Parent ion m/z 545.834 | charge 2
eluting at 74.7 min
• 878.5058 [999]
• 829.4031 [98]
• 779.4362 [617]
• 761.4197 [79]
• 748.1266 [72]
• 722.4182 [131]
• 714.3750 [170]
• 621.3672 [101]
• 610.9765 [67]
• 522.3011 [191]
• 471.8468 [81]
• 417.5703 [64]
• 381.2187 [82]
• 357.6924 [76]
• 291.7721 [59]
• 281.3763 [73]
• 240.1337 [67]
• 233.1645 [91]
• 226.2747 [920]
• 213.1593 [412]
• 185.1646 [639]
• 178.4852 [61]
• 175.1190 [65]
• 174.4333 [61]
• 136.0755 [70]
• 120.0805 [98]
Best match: LVVGTVFVTR, confident
Monoisotopic mass: 1089.6546 Da
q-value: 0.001
Protein: Mitochondrial ribosomal protein L22 (CHLRE_05g242950v5, A0A2K3DSG6)
Position in protein: 295-304
Species: Chlamydomonas reinhardtii
Neutral mass: 1089.653 Da
Order not fixed by the main ion series: L1-V2, F7-T9
Fragment ions: y8+ = 878.5058; a2+ = 185.1646; y7+ = 779.4362; b2+ = 213.1593; y4+ = 522.3011; y6+ = 722.4182; y5+ = 621.3672; Imm-F = 120.0805; y7-H2O++ = 381.2187; y7-H2O+ = 761.4197; y1+ = 175.1190

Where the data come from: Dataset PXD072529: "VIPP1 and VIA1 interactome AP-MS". Species in the dataset: Synechocystis sp. PCC 6803 and Chlamydomonas reinhardtii. Recorded for this sample: extract: co-immunoprecipitation eluate, in-gel trypsin digest. The peptides result from digestion with trypsin. The technique used to fragment the peptides was HCD.